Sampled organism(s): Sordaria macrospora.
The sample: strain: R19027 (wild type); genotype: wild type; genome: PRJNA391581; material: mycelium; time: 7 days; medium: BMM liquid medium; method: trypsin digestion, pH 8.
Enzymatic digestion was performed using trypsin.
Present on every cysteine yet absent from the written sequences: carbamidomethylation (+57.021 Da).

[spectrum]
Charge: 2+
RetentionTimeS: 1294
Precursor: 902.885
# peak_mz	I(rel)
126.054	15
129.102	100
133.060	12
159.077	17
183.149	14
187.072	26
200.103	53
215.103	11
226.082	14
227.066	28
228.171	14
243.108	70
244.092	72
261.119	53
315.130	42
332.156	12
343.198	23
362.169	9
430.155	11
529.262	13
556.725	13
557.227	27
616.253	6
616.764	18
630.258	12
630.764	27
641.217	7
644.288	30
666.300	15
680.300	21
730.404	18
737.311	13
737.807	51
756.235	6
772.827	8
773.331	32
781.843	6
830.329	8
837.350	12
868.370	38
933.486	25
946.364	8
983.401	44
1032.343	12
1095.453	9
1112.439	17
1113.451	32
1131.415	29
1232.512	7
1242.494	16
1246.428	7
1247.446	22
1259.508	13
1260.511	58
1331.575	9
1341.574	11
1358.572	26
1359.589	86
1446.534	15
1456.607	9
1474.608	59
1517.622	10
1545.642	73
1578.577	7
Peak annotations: {"133.06": "y1 +N", "261.12": "y2 +Q", "332.16": "y3 +A", "228.17": "b2 +KV", "343.20": "b3 +D", "529.26": "b5 +AD", "644.29": "b6 +D", "868.37": "b8 +SH", "983.40": "b9 +D", "1112.44": "b10 +E", "556.73": "b10++", "1259.51": "b11 +F", "630.26": "b11++", "1358.57": "b12 +V", "737.31": "b13++ +D", "772.83": "b14++ +A", "243.11": "y2-H2O", "244.09": "y2-NH3", "315.13": "y3-NH3", "430.16": "y4-NH3", "830.33": "y15-NH3++", "1242.49": "b11-NH3", "1341.57": "b12-NH3", "1456.61": "b13-NH3", "362.17": "int FVD"}
Peptide call: KVDADDSHDEFVDAQN
Match confidence: 0.99
Modified residues: none | Formula: C74H109N21O32 | Calculated monoisotopic mass: 1803.7548 Da | Bonds covered: 12 of 15 | Taxon: Sordaria macrospora | Precursor neutral mass: 1803.755 Da | Order not shown by the fragments: K1-V2, A4-D5, S7-H8